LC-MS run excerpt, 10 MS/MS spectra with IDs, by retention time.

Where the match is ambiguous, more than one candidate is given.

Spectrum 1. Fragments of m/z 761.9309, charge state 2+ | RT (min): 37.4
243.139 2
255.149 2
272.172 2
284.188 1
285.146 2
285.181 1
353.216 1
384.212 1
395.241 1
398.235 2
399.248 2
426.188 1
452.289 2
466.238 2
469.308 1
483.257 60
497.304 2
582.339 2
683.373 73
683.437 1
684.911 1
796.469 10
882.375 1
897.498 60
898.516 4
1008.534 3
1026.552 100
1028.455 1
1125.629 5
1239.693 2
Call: LGLNVETITVPNPR
ID confidence: 99%
PTMs: none | Order taken from the database: L1-L3, P11-N12, P13-R14
Identified fragments: [(272.172, "y2"), (483.257, "y4"), (582.339, "y5"), (683.373, "y6"), (796.469, "y7"), (897.498, "y8"), (1026.552, "y9"), (1125.629, "y10"), (1239.693, "y11"), (284.188, "b3"), (398.235, "b4"), (497.304, "b5"), (255.149, "y2-NH3"), (466.238, "y4-NH3"), (1008.534, "y9-H2O"), (469.308, "a5"), (898.516, "y8+i")]

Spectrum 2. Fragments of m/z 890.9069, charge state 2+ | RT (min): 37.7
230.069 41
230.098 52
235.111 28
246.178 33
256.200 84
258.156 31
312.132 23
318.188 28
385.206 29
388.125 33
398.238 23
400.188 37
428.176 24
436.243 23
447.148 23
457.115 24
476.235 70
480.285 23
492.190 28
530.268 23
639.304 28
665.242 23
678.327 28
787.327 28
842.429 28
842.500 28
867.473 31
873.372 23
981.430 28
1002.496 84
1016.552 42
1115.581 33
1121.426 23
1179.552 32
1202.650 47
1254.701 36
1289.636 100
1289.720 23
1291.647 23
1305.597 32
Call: NDDFSSLC(+57.02)GPIVDDVK
ID confidence: 99%
PTMs: carbamidomethylation on C8 | Order taken from the database: N1-D2, D3-F4, G9-V12, V15-K16
Identified fragments: [(246.178, "y2"), (476.235, "y4"), (842.429, "y8"), (1002.496, "y9"), (1115.581, "y10"), (1202.650, "y11"), (1289.636, "y12"), (230.069, "b2"), (492.190, "b4"), (1305.597, "b12")]

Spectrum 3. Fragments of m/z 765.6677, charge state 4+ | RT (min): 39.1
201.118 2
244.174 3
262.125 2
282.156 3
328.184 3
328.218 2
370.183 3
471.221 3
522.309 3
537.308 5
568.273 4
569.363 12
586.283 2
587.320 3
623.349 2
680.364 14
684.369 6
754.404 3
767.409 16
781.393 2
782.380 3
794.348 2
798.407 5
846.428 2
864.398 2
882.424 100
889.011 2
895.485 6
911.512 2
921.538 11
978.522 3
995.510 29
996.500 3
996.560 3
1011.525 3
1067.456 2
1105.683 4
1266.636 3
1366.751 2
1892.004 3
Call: KIVDIPPSALAFNPTTGAGTIIDSGTVFTR
ID confidence: 90%
PTMs: none | Order taken from the database: K1-I5, P6-A9, L10-A11, F12-N13, P14-A18, G19-I21, V27-R30
Identified fragments: [(522.309, "y4"), (623.349, "y5"), (680.364, "y6"), (767.409, "y7"), (882.424, "y8"), (995.510, "y9"), (1266.636, "y12"), (569.363, "b5"), (921.538, "b9"), (1105.683, "b11"), (1366.751, "b13"), (864.398, "y8-H2O"), (978.522, "y9-NH3"), (895.485, "y18-H2O²⁺"), (889.011, "b18-NH3²⁺"), (328.184, "int(IVD)"), (328.218, "int(TII)"), (537.308, "int(PPSALA)"), (587.320, "int(PSALAF)"), (996.500, "y9+i")]

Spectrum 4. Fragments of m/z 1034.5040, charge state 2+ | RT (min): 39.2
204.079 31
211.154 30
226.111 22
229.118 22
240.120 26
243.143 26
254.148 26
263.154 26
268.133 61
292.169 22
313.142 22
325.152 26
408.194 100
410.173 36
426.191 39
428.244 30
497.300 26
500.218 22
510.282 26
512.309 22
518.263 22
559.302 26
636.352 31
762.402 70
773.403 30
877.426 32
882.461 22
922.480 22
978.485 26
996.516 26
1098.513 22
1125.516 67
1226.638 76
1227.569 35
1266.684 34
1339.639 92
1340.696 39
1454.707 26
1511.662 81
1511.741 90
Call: EGVGTLGDLTFTDNSSWIR
ID confidence: 90%
PTMs: none | Order taken from the database: E1-L6, N14-R19
Identified fragments: [(762.402, "y6"), (877.426, "y7"), (978.485, "y8"), (1125.516, "y9"), (1226.638, "y10"), (1339.639, "y11"), (1454.707, "y12"), (1511.741, "y13"), (268.133, "b3-H2O"), (325.152, "b4-H2O"), (426.191, "b5-H2O")]

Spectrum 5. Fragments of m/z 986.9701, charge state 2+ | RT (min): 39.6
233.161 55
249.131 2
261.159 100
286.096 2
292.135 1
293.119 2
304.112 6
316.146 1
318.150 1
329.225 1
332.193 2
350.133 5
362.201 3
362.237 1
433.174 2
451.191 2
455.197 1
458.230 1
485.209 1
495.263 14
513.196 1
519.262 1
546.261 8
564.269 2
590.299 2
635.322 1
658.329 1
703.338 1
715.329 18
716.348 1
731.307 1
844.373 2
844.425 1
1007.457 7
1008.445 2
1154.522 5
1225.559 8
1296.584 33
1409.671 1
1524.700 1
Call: LFTSDIAAFYEGYYANK
ID confidence: 98%
PTMs: none | Order taken from the database: L1-F2, A15-K17
Identified fragments: [(332.193, "y3"), (495.263, "y4"), (658.329, "y5"), (715.329, "y6"), (844.373, "y7"), (1007.457, "y8"), (1154.522, "y9"), (1225.559, "y10"), (1296.584, "y11"), (1409.671, "y12"), (1524.700, "y13"), (261.159, "b2"), (362.201, "b3"), (564.269, "b5"), (546.261, "b5-H2O"), (233.161, "a2"), (293.119, "int(YE)"), (304.112, "int(TSD)"), (316.146, "int(SDI)"), (350.133, "int(YEG)"), (455.197, "int(GYYA)"), (513.196, "int(YEGY)"), (1008.445, "y8+i")]

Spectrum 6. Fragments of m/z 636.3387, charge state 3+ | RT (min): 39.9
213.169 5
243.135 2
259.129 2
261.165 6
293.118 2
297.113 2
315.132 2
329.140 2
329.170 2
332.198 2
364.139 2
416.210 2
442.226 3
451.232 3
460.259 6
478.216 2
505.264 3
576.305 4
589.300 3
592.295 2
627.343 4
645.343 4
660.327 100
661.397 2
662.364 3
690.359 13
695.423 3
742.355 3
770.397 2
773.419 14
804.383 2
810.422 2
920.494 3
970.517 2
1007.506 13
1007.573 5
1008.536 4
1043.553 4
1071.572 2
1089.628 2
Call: LVYEANPLSFLAEQAGGK
ID confidence: 99%
PTMs: none | Order taken from the database: L1-V2, Y3-E4, P7-L8, G16-K18
Identified fragments: [(261.165, "y3"), (332.198, "y4"), (460.259, "y5"), (589.300, "y6"), (660.327, "y7"), (773.419, "y8"), (920.494, "y9"), (1007.506, "y10"), (213.169, "b2"), (505.264, "b4"), (576.305, "b5"), (690.359, "b6"), (770.397, "b7-NH3"), (970.517, "b9-NH3"), (662.364, "a6"), (293.118, "int(YE)"), (315.132, "int(EAN)")]

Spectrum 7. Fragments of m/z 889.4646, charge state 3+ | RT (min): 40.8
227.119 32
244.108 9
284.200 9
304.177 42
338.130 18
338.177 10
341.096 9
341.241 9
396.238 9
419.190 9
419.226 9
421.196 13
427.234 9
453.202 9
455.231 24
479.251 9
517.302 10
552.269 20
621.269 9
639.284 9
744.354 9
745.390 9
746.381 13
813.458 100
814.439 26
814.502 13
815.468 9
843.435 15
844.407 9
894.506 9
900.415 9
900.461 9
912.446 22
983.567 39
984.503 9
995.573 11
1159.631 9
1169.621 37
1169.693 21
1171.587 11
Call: EPEVPPPPPEEVSIWGIPLLADER
ID confidence: 90%
PTMs: none | Order taken from the database: E1-V4, P9-I14, G16-I17, P18-A21, E23-R24
Identified fragments: [(304.177, "y2"), (419.190, "y3"), (813.458, "y7"), (983.567, "y9"), (1169.621, "y10"), (455.231, "b4"), (552.269, "b5"), (746.381, "b7"), (843.435, "b8"), (338.130, "b3-H2O"), (244.108, "int(WG)"), (453.202, "int(PPEE)")]

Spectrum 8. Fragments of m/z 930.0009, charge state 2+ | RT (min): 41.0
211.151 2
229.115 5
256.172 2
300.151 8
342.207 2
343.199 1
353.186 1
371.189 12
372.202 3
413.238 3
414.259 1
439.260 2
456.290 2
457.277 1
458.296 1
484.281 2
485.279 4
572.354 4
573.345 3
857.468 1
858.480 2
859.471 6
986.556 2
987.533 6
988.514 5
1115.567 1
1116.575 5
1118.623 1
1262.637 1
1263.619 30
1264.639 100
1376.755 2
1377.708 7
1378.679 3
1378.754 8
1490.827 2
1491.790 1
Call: AALDLIFEEGLDNVIAR
ID confidence: 90%
PTMs: none | Order taken from the database: A1-L3, G10-D12, V14-R17
Identified fragments: [(458.296, "y4"), (572.354, "y5"), (857.468, "y8"), (986.556, "y9"), (1115.567, "y10"), (1262.637, "y11"), (256.172, "b3"), (371.189, "b4"), (484.281, "b5"), (342.207, "y3-NH3"), (353.186, "b4-H2O"), (343.199, "a4")]

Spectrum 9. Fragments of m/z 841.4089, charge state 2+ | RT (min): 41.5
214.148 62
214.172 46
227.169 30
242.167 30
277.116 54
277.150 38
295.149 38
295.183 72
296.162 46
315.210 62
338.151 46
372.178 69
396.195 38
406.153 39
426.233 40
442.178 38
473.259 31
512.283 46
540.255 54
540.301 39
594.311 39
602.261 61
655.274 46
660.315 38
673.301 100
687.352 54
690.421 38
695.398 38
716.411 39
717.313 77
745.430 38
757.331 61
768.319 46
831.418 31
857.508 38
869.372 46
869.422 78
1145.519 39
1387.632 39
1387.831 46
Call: WGQSVDPVFEELLY
ID confidence: 90%
PTMs: none | Order taken from the database: W1-Q3, S4-D6, P7-V8, F9-E10, E11-L12, L13-Y14
Identified fragments: [(372.178, "b3"), (673.301, "b6"), (869.422, "b8"), (1145.519, "b10"), (1387.632, "b12"), (442.178, "b4-NH3"), (540.255, "b5-H2O"), (655.274, "b6-H2O")]

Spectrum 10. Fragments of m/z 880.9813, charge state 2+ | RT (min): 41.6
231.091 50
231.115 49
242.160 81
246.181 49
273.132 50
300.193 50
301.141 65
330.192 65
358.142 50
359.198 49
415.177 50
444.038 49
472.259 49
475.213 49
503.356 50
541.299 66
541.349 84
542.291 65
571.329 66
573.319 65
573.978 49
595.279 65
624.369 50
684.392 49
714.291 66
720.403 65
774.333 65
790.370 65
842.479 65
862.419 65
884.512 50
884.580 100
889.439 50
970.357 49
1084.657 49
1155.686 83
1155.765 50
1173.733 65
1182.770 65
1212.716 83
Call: FTNWGASIISLVLPDK
ID confidence: 90%
PTMs: none | Order taken from the database: F1-W4, S7-I8, I9-L11, P14-K16
Identified fragments: [(359.198, "y3"), (472.259, "y4"), (571.329, "y5"), (884.512, "y8"), (1084.657, "y10"), (1155.686, "y11"), (1212.716, "y12"), (231.115, "b2-H2O")]

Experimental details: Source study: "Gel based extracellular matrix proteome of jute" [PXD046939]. Sample origin: Corchorus olitorius. Sample conditions: strain: O-4; material: seedling. The sample was digested using trypsin. Instrument: TripleTOF 6600.